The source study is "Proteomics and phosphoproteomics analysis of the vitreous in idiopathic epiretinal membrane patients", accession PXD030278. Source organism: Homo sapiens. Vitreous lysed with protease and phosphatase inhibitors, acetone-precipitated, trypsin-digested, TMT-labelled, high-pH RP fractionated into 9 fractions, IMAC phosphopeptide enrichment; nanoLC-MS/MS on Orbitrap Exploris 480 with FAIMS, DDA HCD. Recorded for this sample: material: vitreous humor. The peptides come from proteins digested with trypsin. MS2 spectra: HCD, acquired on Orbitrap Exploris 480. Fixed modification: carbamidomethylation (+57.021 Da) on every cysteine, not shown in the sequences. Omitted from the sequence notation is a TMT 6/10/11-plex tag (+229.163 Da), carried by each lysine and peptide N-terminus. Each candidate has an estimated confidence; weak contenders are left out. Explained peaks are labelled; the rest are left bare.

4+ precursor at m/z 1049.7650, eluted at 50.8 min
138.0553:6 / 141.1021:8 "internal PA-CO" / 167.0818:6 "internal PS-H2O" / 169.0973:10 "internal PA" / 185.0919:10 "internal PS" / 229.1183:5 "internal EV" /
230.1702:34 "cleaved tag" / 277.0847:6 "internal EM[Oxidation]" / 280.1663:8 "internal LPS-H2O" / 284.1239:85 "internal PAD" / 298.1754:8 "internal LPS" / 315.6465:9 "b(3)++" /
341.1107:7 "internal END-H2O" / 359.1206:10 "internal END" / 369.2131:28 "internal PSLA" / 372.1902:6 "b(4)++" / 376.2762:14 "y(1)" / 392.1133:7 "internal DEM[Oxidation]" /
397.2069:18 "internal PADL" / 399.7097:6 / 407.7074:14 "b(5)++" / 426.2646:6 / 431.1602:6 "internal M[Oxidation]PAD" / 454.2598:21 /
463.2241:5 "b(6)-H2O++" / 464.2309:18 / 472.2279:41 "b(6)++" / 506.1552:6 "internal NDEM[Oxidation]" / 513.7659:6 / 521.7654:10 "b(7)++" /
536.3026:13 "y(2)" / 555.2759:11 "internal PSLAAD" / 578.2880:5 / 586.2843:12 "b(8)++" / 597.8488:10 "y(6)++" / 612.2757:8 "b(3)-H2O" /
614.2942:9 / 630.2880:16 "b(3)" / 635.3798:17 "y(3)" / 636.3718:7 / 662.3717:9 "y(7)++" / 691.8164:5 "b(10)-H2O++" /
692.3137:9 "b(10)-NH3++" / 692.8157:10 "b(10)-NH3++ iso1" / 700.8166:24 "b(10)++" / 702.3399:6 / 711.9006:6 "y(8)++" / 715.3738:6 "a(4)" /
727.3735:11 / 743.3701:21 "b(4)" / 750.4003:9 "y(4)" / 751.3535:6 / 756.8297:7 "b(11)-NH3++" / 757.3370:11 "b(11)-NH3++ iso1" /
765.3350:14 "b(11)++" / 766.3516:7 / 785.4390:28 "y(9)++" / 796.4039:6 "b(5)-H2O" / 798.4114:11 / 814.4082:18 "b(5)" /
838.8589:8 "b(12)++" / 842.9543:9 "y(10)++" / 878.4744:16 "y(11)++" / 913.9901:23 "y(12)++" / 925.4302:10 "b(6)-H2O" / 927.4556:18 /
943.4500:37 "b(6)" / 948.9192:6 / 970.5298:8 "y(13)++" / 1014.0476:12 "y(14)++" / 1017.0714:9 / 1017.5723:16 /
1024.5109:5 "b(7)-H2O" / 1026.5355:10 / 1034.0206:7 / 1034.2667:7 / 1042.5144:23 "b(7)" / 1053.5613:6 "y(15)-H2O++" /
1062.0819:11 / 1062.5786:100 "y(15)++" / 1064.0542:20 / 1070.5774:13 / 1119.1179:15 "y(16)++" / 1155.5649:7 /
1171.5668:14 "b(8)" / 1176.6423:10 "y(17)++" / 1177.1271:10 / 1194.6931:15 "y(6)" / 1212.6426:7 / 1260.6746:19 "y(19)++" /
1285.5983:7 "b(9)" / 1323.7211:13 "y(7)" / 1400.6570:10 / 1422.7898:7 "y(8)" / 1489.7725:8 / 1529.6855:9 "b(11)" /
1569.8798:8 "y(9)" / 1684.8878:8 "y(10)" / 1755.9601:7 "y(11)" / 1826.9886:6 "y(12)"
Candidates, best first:
  SH[Oxidation]CIAEVENDEM[Oxidation]PADLPSLAADFVESKDVCK (70%)